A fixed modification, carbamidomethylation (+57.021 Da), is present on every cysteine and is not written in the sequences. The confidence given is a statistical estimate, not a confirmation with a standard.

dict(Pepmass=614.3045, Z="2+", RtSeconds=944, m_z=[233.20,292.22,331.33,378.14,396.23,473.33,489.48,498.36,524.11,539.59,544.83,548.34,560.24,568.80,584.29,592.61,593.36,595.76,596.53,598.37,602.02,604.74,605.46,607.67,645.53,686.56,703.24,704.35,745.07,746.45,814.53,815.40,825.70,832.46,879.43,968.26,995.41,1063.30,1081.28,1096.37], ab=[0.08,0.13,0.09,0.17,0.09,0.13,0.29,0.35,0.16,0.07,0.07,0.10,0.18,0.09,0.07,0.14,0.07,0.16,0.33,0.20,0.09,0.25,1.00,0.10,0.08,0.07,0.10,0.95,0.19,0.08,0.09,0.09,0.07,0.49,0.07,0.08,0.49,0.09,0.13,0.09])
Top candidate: MTYQSGSAAAIK
Probability: 99%
PTMs: none
Calculated mass: 1226.5965 Da
Precursor error: -1.7 ppm
Protein: DNA-entry nuclease (endA, F9URZ6)
Residues: 65-76
Species: Lactiplantibacillus plantarum
Measured neutral mass: 1226.594 Da
Residues the ladder does not order: S5-G6
Peak annotations:
233.20,b2
331.33,y3
378.14,b3-H2O
396.23,b3
473.33,y5
498.36,y10++
524.11,b4
539.59,y11-H2O++
560.24,y6
605.46,prec-H2O++
704.35,y8
832.46,y9
879.43,b9-H2O
968.26,b10
995.41,y10
1063.30,b11-H2O
1081.28,b11
1096.37,y11

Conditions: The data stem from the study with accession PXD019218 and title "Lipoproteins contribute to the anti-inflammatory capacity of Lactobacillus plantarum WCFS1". The specimen is from Lactiplantibacillus plantarum WCFS1. The proteins underwent trypsin digestion. Peptides were fragmented with CID and the spectra were recorded on LTQ Orbitrap. Fragment masses are of low resolution, good to about 0.5 m/z.